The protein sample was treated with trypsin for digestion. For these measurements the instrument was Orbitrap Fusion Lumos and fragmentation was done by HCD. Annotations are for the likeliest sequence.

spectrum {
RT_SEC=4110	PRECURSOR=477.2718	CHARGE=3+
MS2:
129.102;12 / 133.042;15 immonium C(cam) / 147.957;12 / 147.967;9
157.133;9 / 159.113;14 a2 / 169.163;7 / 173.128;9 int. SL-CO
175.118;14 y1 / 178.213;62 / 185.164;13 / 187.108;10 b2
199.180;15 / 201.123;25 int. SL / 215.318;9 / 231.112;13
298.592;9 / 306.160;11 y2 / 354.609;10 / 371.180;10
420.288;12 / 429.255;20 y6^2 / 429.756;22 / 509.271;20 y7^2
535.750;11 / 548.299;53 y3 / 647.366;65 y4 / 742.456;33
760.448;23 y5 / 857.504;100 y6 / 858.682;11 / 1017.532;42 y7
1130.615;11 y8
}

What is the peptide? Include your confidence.
VSLIC[+57.0215]PLVK[+114.0429]MR
P(correct): 99%

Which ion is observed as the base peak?
What appears at m/z 857.504 is y6, namely the last 6 residues (PLVKMR), charge 1+.